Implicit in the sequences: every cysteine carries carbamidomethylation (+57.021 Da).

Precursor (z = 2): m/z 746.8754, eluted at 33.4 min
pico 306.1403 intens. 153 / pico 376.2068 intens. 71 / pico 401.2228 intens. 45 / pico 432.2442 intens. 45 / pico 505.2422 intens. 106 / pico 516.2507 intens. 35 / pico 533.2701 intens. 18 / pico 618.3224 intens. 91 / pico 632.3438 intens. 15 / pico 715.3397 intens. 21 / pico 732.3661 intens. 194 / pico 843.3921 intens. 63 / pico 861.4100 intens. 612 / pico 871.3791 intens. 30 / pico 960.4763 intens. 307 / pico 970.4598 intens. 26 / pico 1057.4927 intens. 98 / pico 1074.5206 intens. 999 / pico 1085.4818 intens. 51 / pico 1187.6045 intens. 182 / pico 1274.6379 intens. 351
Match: FASINVENIESNR (very high)
PTMs: none
Share of listed intensity explained: 89%
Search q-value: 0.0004
Organism: Arabidopsis thaliana
Measured neutral mass: 1491.736 Da
Order not fixed by the main ion series: F1-A2, E10-R13
Peak labels: b4-H2O (401.2228), y4 (505.2422), b5-NH3 (516.2507), b5 (533.2701), y5 (618.3224), b6 (632.3438), y6-NH3 (715.3397), y6 (732.3661), y7-H2O (843.3921), y7 (861.4100), y8 (960.4763), y9-NH3 (1057.4927), y9 (1074.5206), y10 (1187.6045), y11 (1274.6379)

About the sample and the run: The sample originates from Arabidopsis thaliana. Sample details: strain: Col-0; time: 2.5 weeks growth; medium: soil, 16 hour photoperiod. Cleavage enzyme: trypsin. The measurements were made on Q Exactive.